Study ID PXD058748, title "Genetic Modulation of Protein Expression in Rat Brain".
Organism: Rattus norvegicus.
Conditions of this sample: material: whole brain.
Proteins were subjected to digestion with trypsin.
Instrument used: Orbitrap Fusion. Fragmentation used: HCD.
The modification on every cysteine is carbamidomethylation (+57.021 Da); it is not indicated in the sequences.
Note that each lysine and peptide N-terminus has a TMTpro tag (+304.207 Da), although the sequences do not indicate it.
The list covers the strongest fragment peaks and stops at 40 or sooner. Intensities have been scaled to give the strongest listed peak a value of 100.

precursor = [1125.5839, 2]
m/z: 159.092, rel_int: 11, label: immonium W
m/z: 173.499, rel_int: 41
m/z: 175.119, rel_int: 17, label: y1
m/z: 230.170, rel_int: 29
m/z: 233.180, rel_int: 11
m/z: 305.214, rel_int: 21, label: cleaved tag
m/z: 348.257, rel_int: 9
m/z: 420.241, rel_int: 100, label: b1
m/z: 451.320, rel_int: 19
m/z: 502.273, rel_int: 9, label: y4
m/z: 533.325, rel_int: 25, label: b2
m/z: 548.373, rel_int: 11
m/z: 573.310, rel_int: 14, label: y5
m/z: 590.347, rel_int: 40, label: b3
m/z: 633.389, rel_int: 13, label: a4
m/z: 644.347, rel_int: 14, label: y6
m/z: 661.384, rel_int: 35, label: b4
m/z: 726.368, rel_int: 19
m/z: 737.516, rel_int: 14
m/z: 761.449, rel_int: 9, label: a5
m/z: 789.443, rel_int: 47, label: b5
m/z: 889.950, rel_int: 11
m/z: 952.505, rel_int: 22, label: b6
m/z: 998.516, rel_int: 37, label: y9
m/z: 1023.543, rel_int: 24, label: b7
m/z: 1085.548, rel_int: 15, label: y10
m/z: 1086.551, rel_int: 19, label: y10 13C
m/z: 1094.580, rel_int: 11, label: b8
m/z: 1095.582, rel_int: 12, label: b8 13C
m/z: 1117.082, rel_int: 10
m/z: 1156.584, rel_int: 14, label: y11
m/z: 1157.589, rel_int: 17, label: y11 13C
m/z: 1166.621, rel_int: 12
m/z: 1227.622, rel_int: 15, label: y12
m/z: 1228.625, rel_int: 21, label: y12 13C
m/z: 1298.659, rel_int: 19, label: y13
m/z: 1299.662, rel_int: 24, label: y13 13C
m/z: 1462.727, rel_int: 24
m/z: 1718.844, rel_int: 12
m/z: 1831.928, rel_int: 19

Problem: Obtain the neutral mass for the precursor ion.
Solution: Computed: 2249.153 Da. Method: (m/z − 1.00728) × 2.

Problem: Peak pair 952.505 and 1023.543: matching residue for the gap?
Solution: The match is alanine (A): gap 71.038, residue mass 71.037.

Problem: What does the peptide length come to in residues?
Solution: A total of 19 residues.

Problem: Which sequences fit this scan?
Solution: DLGAQYAAASPAWAAAQQR
Probability correct: 0.99
Could also be: none found

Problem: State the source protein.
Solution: AT-rich interaction domain 1B (Arid1b, A0ABK0M6J6), residues 554 to 572.

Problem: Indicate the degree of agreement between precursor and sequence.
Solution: Calculation gives m/z 1125.5830, hence an error of +0.8 ppm.